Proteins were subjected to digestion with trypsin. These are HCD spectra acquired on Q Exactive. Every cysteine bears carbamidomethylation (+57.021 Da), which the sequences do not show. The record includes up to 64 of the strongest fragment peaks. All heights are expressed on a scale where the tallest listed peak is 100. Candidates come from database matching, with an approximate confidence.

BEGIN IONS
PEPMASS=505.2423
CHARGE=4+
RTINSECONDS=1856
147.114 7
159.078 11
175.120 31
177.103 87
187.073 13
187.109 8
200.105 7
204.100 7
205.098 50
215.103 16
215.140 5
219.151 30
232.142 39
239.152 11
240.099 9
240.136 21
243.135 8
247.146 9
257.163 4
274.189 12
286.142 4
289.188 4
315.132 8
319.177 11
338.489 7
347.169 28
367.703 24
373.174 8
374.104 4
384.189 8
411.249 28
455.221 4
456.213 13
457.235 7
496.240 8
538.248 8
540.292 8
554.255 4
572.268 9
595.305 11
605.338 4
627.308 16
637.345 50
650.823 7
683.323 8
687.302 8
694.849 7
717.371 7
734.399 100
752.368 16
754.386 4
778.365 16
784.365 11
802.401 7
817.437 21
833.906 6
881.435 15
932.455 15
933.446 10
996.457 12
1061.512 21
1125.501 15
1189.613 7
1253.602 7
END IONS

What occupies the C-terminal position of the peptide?
Arginine, written R.

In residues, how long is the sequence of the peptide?
17 amino acid residues.

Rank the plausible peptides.
FGFVDAQKEDM(ox)PPEHVR (0.99)

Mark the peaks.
{"y6": 734.399, "a2": 177.103, "y5": 637.345, "b2": 205.098, "y1": 175.120, "internal FV-CO": 219.151, "y3": 411.249, "y6++": 367.703, "y9-CH4SO": 1061.512, "y7-CH4SO": 817.437, "y10++": 627.308, "y13-CH4SO++": 752.368, "internal VD": 215.103, "y7": 881.435, "y9": 1125.501, "internal DA": 187.073, "y8": 996.457, "y2": 274.189, "internal DA-CO": 159.078, "y10-CH4SO++": 595.305, "y13++": 784.365, "y5++": 319.177, "internal FV": 247.146, "internal DAQ": 315.132, "internal VD-CO": 187.109, "y4": 540.292, "internal KED": 373.174, "internal AQ": 200.105, "y10": 1253.602, "y6-NH3": 717.371, "y14++": 833.906, "y9-H2O++": 554.255, "internal VDA": 286.142, "y2-NH3": 257.163}